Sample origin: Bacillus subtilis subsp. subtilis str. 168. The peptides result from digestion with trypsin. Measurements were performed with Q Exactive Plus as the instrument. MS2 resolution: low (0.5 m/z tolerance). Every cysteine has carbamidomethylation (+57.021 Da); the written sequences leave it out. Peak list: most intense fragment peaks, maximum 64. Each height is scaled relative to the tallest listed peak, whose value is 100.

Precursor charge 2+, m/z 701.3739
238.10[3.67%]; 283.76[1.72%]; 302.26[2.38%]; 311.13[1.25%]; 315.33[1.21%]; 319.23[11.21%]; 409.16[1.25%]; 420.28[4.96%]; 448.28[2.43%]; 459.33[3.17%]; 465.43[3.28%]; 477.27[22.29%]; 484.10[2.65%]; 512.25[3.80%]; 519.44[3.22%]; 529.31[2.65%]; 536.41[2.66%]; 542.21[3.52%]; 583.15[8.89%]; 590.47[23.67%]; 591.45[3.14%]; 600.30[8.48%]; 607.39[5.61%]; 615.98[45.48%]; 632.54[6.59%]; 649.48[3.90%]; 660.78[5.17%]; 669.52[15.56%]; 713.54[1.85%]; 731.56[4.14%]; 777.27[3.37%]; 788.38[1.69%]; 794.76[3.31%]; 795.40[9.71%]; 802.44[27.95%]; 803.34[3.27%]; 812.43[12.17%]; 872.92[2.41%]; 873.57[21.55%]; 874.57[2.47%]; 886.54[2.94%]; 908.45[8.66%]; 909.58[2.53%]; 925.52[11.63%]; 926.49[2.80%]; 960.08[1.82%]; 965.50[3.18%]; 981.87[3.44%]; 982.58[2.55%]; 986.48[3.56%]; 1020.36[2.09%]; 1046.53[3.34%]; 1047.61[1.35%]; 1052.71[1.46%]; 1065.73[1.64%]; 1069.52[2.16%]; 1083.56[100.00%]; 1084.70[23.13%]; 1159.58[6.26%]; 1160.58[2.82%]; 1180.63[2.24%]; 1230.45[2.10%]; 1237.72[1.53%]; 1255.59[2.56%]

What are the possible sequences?
GNM(ox)PLALVIGSEGK (prob. 99%)

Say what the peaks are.
y4 (420.28) | y5 (477.27) | y6 (590.47) | y8 (802.44) | y9 (873.57) | y11 (1083.56) | y12++ (615.98) | b3 (319.23) | b5 (529.31) | b6 (600.30) | b8 (812.43) | b9 (925.52) | b10 (982.58) | b11 (1069.52) | b13 (1255.59) | y5-H2O (459.33) | b5-NH3 (512.25) | b6-NH3 (583.15) | b8-NH3 (795.40) | b9-NH3 (908.45) | b10-NH3 (965.50) | b12-H2O (1180.63) | b13-H2O (1237.72) | y6 isotope (591.45) | y8 isotope (803.34) | y9 isotope (874.57) | b9-NH3 isotope (909.58) | b9 isotope (926.49) | y11 isotope (1084.70)

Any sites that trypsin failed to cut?
There are none.

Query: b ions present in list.
b3, b5, b6, b8, b9, b10, b11 and b13.

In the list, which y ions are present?
y4, y5, y6, y8, y9, y11 and y12.

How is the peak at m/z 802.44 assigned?
The ion y8 gives the peak at m/z 802.44; it corresponds to the last 8 residues (LVIGSEGK), charge 1+.